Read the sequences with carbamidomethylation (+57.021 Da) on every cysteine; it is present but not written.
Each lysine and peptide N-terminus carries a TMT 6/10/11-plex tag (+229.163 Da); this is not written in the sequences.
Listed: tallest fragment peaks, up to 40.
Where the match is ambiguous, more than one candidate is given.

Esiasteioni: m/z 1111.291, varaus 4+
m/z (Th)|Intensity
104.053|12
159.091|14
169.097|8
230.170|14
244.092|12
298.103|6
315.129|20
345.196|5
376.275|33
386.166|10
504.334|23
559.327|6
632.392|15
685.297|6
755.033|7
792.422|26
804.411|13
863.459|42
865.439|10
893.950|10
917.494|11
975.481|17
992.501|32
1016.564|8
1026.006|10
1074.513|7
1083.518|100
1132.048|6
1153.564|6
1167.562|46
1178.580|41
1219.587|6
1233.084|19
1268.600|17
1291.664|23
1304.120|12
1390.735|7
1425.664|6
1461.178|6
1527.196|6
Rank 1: DTLMNLVQGNREEGYTDPAMAAQDAMVLWEACQQK, probability 0.99
Mods: only the fixed ones; Elemental formula: C183[13C]8H303N49[15N]2O62S4; Calculated mass: 4441.1217 Da; Explained intensity: 95%; Measured neutral mass: 4441.135 Da; Order not fixed by the main ion series: T2-L3, M4-N5, Q8-E13, Q23-D24
Annotation: 104.053 (Imm-M) | 159.091 (Imm-W) | 169.097 (internal PA) | 230.170 (tag ion) | 244.092 (internal QD) | 315.129 (internal AQD) | 345.196 (b1) | 376.275 (y1) | 386.166 (internal AAQD) | 504.334 (y2) | 559.327 (b3) | 632.392 (y3) | 792.422 (y4) | 804.411 (b5) | 863.459 (y5) | 865.439 (b13++) | 893.950 (b14++) | 917.494 (b6) | 975.481 (b15++) | 992.501 (y6) | 1016.564 (b7) | 1026.006 (b16++) | 1074.513 (b17-H2O++) | 1083.518 (b17++) | 1132.048 (b18++) | 1167.562 (b19++) | 1178.580 (y7) | 1233.084 (b20++) | 1268.600 (b21++) | 1291.664 (y8) | 1304.120 (b22++) | 1390.735 (y9) | 1425.664 (b24++) | 1461.178 (b25++)

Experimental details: The sample is from Rattus norvegicus. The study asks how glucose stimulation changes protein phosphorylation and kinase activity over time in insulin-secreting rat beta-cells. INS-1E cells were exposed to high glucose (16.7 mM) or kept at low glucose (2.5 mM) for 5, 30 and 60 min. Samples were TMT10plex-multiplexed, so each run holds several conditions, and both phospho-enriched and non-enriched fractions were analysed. Recorded for this sample: strain: INS-1E; material: cell lysate; medium: Krebs-Ringer bicarbonate HEPES buffer; extract: TiO2 phosphopeptide-enriched; multiplexed conditions: high glucose 16.7 mM and low glucose 2.5 mM at 5, 30 and 60 min. Digestion of the proteins employed trypsin. The mass spectrometer was LTQ Orbitrap Elite.